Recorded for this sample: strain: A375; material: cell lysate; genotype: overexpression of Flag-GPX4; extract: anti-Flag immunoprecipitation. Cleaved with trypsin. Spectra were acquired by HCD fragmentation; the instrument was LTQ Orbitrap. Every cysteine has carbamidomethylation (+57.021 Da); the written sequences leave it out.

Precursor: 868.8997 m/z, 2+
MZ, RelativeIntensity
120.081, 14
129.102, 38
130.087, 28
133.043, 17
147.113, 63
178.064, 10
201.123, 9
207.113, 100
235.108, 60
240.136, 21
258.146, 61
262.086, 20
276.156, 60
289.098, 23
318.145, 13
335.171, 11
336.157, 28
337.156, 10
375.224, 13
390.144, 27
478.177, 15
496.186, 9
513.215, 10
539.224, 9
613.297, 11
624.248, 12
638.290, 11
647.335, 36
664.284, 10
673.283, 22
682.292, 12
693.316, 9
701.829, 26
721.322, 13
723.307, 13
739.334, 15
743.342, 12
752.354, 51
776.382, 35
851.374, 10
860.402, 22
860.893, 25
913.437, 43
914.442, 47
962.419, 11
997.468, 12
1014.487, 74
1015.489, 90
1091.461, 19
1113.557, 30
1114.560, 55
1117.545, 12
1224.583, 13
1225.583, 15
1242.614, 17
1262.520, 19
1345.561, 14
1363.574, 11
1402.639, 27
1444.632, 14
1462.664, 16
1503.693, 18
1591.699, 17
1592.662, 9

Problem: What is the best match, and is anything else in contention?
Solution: SFTCQVTHEGNTVEK
Match probability: 99%

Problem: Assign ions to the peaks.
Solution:
mz,ion
207.113,a(2)+
1015.489,y(9)+ 13C
1014.487,y(9)+
147.113,y(1)+
258.146,y(2)-H2O+
235.108,b(2)+
276.156,y(2)+
914.442,y(8)+ 13C
913.437,y(8)+
129.102,y(1)-H2O+
647.335,y(6)+
776.382,y(7)+
1113.557,y(10)+
336.157,b(3)+
130.087,y(1)-NH3+
390.144,internal TCQ
289.098,internal CQ
673.283,b(12)-NH3++
262.086,internal TC
133.043,imm. C(cam)
1225.583,y(11)-NH3+ 13C
478.177,b(4)-H2O+
120.081,imm. F
1444.632,b(13)-NH3+
1345.561,b(12)-NH3+
1224.583,y(11)-NH3+
318.145,b(3)-H2O+
375.224,y(3)+
723.307,b(6)+
997.468,y(9)-NH3+
624.248,b(5)+
743.342,y(13)-NH3++
496.186,b(4)+
201.123,internal VT

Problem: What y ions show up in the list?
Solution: y1, y2, y3, y6, y7, y8, y9 and y10.